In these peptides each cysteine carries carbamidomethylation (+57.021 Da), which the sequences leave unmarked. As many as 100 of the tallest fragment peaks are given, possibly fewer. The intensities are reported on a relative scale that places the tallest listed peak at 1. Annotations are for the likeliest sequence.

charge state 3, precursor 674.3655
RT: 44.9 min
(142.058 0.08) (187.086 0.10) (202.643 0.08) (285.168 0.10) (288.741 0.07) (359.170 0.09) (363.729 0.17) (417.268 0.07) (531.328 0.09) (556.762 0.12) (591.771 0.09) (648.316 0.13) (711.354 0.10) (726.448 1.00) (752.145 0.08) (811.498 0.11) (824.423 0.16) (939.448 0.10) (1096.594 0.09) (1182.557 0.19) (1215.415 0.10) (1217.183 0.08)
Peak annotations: {"285.168": "b2", "363.729": "y6²⁺", "591.771": "b12²⁺", "648.316": "b13²⁺", "711.354": "b8", "726.448": "y6", "824.423": "b9", "939.448": "b10", "1182.557": "b12"}
Possible peptides: {"RQPTGGGGLDENIPVIEIR": "90%"}
Mods: none; Error: +2.2 ppm; Bond coverage: 6 of 18; Protein: peptidylprolyl isomerase (fkb-7, O61826); Neutral mass: 2020.075 Da; Order not fixed by the main ion series: R1-Q2, P3-G8, E11-N12, P14-R19

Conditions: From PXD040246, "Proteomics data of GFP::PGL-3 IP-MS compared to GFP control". This one is from Caenorhabditis elegans. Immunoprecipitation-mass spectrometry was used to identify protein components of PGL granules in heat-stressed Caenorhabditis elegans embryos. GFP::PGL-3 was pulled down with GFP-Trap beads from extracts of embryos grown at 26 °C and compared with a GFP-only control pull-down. Sample conditions: material: embryos; treatment: heat stress (26 °C); extract: GFP-Trap immunoprecipitation. Proteins were subjected to digestion with trypsin. Data were collected with HCD fragmentation on Orbitrap Exploris 480.